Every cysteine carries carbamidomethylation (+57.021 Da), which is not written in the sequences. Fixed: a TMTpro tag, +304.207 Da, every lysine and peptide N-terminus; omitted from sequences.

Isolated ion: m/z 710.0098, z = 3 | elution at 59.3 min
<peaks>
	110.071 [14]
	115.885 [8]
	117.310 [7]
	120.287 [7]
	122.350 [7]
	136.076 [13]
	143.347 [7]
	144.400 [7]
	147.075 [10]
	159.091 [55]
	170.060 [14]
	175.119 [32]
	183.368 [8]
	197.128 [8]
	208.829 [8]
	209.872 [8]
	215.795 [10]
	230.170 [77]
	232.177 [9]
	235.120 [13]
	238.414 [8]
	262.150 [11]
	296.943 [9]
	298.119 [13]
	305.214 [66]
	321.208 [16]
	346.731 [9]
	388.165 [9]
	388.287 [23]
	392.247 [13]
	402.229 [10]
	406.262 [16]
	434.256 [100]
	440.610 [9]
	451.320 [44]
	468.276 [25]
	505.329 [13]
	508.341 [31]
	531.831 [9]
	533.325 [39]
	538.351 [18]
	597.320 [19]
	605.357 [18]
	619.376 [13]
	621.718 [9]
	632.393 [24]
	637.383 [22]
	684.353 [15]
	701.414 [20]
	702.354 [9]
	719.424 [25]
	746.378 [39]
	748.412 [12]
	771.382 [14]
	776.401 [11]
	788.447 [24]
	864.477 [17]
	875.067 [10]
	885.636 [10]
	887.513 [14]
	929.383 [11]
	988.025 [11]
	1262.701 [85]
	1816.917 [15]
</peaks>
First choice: EYSSM[Oxidation]DGSWQEGK (high)
PTMs: oxidation on M5
Chemical formula: C79[13C]14H140N18[15N]4O32S
Precursor neutral mass: 2127.008 Da
Order taken from the database: M5-Q10
Ions assigned:
| m/z | ion |
|---|---|
| 136.076 | Y immonium |
| 159.091 | W immonium |
| 305.214 | whole tag |
| 406.262 | a1 |
| 434.256 | b1 |
| 451.320 | y1 |
| 508.341 | y2 |
| 597.320 | b2 |
| 619.376 | y3-H2O |
| 637.383 | y3 |
| 684.353 | b3 |
| 748.412 | y4-NH3 |
| 771.382 | b4 |

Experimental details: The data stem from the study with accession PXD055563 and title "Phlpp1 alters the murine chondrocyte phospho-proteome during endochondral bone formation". Sample origin: Mus musculus. Cleaved with trypsin. The instrument used was Orbitrap Fusion Lumos.